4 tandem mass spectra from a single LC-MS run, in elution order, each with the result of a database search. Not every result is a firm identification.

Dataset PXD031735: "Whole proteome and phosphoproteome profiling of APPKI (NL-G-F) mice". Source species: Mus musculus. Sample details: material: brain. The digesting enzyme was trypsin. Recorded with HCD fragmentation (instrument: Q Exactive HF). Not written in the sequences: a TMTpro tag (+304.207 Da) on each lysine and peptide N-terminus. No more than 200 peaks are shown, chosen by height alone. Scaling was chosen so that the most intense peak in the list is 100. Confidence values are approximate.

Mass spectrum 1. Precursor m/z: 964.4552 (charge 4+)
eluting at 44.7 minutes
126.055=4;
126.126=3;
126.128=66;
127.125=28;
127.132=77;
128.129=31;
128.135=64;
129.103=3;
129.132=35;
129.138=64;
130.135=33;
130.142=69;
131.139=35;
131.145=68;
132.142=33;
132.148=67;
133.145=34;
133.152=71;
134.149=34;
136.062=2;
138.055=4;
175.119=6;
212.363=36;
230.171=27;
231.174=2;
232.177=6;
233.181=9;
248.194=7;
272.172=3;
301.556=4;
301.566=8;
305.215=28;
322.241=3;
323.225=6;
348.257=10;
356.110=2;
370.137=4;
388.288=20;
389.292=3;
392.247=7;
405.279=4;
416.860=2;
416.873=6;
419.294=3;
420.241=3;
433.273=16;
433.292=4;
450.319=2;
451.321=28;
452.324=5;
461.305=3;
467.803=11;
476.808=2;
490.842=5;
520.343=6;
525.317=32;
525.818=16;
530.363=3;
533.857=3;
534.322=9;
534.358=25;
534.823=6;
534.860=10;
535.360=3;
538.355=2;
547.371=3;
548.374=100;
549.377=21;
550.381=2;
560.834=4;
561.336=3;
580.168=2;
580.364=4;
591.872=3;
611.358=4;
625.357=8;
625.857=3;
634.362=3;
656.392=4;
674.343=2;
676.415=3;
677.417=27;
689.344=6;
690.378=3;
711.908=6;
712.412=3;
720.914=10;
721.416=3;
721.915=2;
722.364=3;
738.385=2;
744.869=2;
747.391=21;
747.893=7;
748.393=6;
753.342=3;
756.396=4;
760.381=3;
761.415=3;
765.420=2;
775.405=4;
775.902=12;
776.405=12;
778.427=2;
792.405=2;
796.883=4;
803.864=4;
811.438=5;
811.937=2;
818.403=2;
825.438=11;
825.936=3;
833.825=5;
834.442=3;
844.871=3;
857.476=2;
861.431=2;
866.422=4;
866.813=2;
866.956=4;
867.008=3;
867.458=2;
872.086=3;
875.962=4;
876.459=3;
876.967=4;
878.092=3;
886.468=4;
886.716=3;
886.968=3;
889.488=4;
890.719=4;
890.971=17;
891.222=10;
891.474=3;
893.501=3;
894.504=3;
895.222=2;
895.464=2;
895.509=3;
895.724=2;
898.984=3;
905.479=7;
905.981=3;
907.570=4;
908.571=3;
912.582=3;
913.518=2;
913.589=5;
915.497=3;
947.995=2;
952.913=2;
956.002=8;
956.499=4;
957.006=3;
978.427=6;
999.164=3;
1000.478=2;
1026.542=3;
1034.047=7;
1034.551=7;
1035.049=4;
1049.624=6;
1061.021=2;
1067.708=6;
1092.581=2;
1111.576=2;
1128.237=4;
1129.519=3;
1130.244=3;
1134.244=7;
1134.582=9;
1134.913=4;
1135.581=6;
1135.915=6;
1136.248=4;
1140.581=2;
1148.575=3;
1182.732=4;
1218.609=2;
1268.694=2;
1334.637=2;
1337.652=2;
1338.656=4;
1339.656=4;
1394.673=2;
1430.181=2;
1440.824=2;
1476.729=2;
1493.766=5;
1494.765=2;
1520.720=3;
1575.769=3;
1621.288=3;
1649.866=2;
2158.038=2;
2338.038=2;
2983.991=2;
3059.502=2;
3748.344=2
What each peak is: 451.321 [y1], 548.374 [y2], 677.417 [y3], 392.247 [b1], 1338.656 [b20^2+], 530.363 [y2-H2O], 305.215 [tag ion], 126.126 [tag reporter], 126.128 [tag reporter], 127.125 [tag reporter], 127.132 [tag reporter], 128.129 [tag reporter], 128.135 [tag reporter], 129.132 [tag reporter], 129.138 [tag reporter], 130.135 [tag reporter], 130.142 [tag reporter], 131.139 [tag reporter], 131.145 [tag reporter], 132.142 [tag reporter], 132.148 [tag reporter], 133.145 [tag reporter], 133.152 [tag reporter], 134.149 [tag reporter], 452.324 [y1 13C], 549.377 [y2 13C], 550.381 [y2 13C2]
Proposed sequence: SITVS(+79.97)ALPFLRENDLSIMHS(+79.97)PS(+79.97)AS(+79.97)EPK
Posterior probability: 0.10
Runners-up: SIT(+79.97)VS(+79.97)ALPFLRENDLSIMHS(+79.97)PSAS(+79.97)EPK (0.05); SITVS(+79.97)ALPFLRENDLS(+79.97)IMHS(+79.97)PSAS(+79.97)EPK (0.05); SIT(+79.97)VSALPFLRENDLSIMHS(+79.97)PS(+79.97)AS(+79.97)EPK (0.05)
Neutral mass: 3853.792 Da

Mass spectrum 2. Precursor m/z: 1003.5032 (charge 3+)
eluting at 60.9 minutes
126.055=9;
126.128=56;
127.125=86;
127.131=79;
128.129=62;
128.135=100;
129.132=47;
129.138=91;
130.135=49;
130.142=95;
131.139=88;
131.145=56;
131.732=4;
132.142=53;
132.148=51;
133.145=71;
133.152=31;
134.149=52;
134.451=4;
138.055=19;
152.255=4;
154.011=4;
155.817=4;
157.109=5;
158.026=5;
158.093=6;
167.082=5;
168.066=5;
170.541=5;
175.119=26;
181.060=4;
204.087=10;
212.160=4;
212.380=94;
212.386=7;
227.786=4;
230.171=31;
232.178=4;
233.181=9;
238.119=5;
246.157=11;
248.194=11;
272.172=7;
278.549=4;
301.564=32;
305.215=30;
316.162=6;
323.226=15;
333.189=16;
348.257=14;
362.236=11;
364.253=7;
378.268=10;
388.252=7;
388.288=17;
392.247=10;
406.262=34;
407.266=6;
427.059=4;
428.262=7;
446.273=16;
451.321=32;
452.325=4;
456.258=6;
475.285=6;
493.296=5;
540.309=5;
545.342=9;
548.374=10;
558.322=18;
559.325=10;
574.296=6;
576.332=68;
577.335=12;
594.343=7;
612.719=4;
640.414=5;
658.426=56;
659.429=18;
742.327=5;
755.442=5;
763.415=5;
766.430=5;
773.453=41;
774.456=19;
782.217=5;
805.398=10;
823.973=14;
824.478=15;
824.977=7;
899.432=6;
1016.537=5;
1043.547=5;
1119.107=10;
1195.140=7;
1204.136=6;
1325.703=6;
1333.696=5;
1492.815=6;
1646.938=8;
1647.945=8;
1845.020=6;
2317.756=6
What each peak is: 175.119 [y1], 246.157 [y2], 333.189 [y3], 446.273 [y4], 545.342 [y5], 658.426 [y6], 773.453 [y7], 1016.537 [y9], 1646.938 [y12], 823.973 [y12^2+], 406.262 [b1], 493.296 [b2], 594.343 [b3], 157.109 [y1-H2O], 158.093 [y1-NH3], 316.162 [y3-NH3], 428.262 [y4-H2O], 640.414 [y6-H2O], 755.442 [y7-H2O], 475.285 [b2-H2O], 576.332 [b3-H2O], 378.268 [a1], 305.215 [tag ion], 126.128 [tag reporter], 127.125 [tag reporter], 127.131 [tag reporter], 128.129 [tag reporter], 128.135 [tag reporter], 129.132 [tag reporter], 129.138 [tag reporter], 130.135 [tag reporter], 130.142 [tag reporter], 131.139 [tag reporter], 131.145 [tag reporter], 132.142 [tag reporter], 132.148 [tag reporter], 133.145 [tag reporter], 133.152 [tag reporter], 134.149 [tag reporter], 407.266 [b1 13C], 577.335 [b3-H2O 13C], 659.429 [y6 13C], 774.456 [y7 13C], 824.478 [y12^2+ 13C], 824.977 [y12^2+ 13C2], 1647.945 [y12 13C]
Proposed sequence: TSTPT(+79.97)GHGAS(+79.97)PTKQDDLVISAR with an M+1 precursor
Posterior probability: 0.60
Runners-up: TST(+79.97)PTGHGAS(+79.97)PTKQDDLVISAR with an M+1 precursor (0.20); TST(+79.97)PT(+79.97)GHGASPTKQDDLVISAR with an M+1 precursor (0.15)
Neutral mass: 3007.488 Da (M+1 peak)

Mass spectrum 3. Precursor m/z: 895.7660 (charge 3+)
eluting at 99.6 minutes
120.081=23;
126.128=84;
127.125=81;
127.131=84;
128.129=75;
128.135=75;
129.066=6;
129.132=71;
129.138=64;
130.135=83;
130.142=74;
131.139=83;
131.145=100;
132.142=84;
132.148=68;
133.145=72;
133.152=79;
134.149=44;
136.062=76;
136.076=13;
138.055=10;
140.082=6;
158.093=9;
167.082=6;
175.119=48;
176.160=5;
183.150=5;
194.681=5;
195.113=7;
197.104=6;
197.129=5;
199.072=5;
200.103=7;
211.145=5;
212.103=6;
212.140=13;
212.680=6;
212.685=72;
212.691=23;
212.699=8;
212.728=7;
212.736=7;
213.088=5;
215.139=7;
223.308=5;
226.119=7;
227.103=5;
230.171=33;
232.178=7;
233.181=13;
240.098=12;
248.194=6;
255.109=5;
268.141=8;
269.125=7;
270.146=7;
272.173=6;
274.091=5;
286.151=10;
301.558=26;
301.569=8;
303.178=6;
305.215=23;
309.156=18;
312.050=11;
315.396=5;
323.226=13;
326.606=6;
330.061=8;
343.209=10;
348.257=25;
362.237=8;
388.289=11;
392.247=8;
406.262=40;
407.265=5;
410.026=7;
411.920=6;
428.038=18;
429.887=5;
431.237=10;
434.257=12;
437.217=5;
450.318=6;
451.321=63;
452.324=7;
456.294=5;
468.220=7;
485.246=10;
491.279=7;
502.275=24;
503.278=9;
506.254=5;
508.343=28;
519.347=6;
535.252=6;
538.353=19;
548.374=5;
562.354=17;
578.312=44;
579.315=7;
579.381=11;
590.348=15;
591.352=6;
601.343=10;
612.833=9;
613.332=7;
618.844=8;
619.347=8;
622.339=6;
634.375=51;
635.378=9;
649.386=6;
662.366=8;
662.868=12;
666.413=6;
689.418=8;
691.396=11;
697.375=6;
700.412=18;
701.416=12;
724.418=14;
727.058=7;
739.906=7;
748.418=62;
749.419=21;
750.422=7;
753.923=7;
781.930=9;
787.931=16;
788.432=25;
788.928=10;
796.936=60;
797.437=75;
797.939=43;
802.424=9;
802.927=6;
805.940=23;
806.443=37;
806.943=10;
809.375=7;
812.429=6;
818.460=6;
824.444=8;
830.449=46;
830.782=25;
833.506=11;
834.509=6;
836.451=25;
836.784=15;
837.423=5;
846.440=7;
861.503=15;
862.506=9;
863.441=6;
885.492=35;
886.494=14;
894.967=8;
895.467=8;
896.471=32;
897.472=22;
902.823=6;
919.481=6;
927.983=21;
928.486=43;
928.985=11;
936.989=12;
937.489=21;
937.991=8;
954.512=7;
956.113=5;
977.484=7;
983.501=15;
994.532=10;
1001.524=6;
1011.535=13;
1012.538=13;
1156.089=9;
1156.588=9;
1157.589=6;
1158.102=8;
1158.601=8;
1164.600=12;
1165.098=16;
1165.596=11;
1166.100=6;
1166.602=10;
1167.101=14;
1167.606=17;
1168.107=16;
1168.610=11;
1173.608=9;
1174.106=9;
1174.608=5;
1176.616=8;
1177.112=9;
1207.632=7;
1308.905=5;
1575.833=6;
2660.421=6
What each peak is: 175.119 [y1], 303.178 [y2], 431.237 [y3], 502.275 [y4], 601.343 [y5], 700.412 [y6], 885.492 [y8], 406.262 [b1], 519.347 [b2], 634.375 [b3], 983.501 [b6], 158.093 [y1-NH3], 286.151 [y2-NH3], 485.246 [y4-NH3], 954.512 [y9-H3PO4], 1011.535 [y10-H3PO4], 612.833 [y12-H3PO4^2+], 662.366 [y13-H3PO4^2+], 120.081 [imm(F)], 305.215 [tag ion], 126.128 [tag reporter], 127.125 [tag reporter], 127.131 [tag reporter], 128.129 [tag reporter], 128.135 [tag reporter], 129.132 [tag reporter], 129.138 [tag reporter], 130.135 [tag reporter], 130.142 [tag reporter], 131.139 [tag reporter], 131.145 [tag reporter], 132.142 [tag reporter], 132.148 [tag reporter], 133.145 [tag reporter], 133.152 [tag reporter], 134.149 [tag reporter], 407.265 [b1 13C], 503.278 [y4 13C], 613.332 [y12-H3PO4^2+ 13C], 635.378 [b3 13C], 662.868 [y13-H3PO4^2+ 13C], 701.416 [y6 13C], 886.494 [y8 13C], 1012.538 [y10-H3PO4 13C]
Proposed sequence: TIDFDSLS(+79.97)VGRGS(+79.97)GQVVAQQR with an M+1 precursor
Posterior probability: 0.90
Runners-up: TIDFDS(+79.97)LSVGRGS(+79.97)GQVVAQQR with an M+1 precursor (0.05)
Mods: phosphorylation on S8 and phosphorylation on S13
Formula: C101[13C]7H181N31[15N]2O42P2
Cleavages seen: 11 of 20
Neutral mass: 2684.276 Da (M+1 peak)
Order not shown by the fragments: F4-S6, L7-S13, G14-Q15

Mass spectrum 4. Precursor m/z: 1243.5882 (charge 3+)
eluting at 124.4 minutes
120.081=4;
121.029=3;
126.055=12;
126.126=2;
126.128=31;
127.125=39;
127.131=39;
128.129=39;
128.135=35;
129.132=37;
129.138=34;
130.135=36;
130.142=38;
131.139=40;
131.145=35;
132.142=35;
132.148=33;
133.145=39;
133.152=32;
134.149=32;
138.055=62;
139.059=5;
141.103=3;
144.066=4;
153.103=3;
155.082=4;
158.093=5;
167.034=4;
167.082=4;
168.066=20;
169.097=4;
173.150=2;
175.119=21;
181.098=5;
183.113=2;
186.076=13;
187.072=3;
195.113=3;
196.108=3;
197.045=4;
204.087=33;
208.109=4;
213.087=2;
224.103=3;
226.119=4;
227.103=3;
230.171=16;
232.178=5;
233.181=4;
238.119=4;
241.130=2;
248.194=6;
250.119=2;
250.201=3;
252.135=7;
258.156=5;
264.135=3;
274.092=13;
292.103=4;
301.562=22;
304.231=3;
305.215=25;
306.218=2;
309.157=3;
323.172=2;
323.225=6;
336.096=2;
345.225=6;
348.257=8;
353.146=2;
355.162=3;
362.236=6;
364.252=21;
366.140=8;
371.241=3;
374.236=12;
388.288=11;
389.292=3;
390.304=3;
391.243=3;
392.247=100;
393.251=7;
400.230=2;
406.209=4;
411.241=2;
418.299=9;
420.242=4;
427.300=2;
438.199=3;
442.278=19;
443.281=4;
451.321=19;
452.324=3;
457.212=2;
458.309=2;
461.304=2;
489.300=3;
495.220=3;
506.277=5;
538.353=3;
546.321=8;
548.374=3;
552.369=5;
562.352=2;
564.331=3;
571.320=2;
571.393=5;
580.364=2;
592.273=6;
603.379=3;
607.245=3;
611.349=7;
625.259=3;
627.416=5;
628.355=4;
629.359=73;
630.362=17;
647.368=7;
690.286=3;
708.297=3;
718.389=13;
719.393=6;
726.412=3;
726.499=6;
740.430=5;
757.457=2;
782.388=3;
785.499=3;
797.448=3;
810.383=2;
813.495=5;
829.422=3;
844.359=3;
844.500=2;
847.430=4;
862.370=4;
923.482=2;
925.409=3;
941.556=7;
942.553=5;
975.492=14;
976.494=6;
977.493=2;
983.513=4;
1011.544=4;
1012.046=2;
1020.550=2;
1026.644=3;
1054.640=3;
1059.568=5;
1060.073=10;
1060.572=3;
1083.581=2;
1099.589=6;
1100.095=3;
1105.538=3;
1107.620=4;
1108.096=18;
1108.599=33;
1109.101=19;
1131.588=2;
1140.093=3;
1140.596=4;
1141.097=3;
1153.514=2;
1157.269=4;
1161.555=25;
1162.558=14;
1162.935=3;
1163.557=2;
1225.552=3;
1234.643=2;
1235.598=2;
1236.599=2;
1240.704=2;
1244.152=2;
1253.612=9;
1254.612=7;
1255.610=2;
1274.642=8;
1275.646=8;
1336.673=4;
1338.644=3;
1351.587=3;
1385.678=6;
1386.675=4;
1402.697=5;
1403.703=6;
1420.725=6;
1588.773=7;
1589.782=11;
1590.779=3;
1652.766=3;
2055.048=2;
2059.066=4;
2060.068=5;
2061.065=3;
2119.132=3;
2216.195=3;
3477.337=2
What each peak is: 175.119 [y1], 506.277 [y4], 782.388 [y6], 1338.644 [y11], 1652.766 [y13], 1140.093 [y16^2+], 392.247 [b1], 489.300 [b2], 546.321 [b3], 1225.552 [b10], 158.093 [y1-NH3], 258.156 [y2-CH4SO], 371.241 [y3-CH4SO], 442.278 [y4-CH4SO], 571.320 [y5-CH4SO], 309.157 [y5-H2O^2+], 718.389 [y6-CH4SO], 847.430 [y7-CH4SO], 975.492 [y8-CH4SO], 1161.555 [y10-CH4SO], 1274.642 [y11-CH4SO], 1402.697 [y12-CH4SO], 1588.773 [y13-CH4SO], 1108.096 [y16-CH4SO^2+], 1131.588 [y16-NH3^2+], 1403.703 [y23-H3PO4^2+], 629.359 [b4-H3PO4], 726.412 [b5-H3PO4], 797.448 [b6-H3PO4], 983.513 [b8-H3PO4], 1351.587 [b12-H3PO4], 364.252 [a1], 461.304 [a2], 226.119 [int. PAG], 336.096 [int. PGT(+79.97)], 355.162 [int. PAGE], 627.416 [int. PPK], 813.495 [int. PPKW], 844.500 [int. PKWQ], 941.556 [int. PPKWQ], 1054.640 [int. PPKWQI], 120.081 [imm(F)], 305.215 [tag ion], 126.126 [tag reporter], 126.128 [tag reporter], 127.125 [tag reporter], 127.131 [tag reporter], 128.129 [tag reporter], 128.135 [tag reporter], 129.132 [tag reporter], 129.138 [tag reporter], 130.135 [tag reporter], 130.142 [tag reporter], 131.139 [tag reporter], 131.145 [tag reporter], 132.142 [tag reporter], 132.148 [tag reporter], 133.145 [tag reporter], 133.152 [tag reporter], 134.149 [tag reporter], 306.218 [tag ion 13C], 393.251 [b1 13C], 443.281 [y4-CH4SO 13C], 630.362 [b4-H3PO4 13C], 719.393 [y6-CH4SO 13C], 942.553 [int. PPKWQ 13C], 976.494 [y8-CH4SO 13C], 977.493 [y8-CH4SO 13C2], 1108.599 [y16-CH4SO^2+ 13C], 1109.101 [y16-CH4SO^2+ 13C2], 1140.596 [y16^2+ 13C], 1141.097 [y16^2+ 13C2], 1162.558 [y10-CH4SO 13C], 1163.557 [y10-CH4SO 13C2], 1275.646 [y11-CH4SO 13C], 1589.782 [y13-CH4SO 13C], 1590.779 [y13-CH4SO 13C2]
Proposed sequence: SPGT(+79.97)PAGEGSGS(+79.97)PPKWQIGEQEFEALM(+15.99)R with an M+1 precursor
Posterior probability: 0.55
Runners-up: SPGT(+79.97)PAGEGS(+79.97)GSPPKWQIGEQEFEALM(+15.99)R with an M+1 precursor (0.25); SPGTPAGEGS(+79.97)GS(+79.97)PPKWQIGEQEFEALM(+15.99)R with an M+1 precursor (0.10)
Neutral mass: 3727.743 Da (M+1 peak)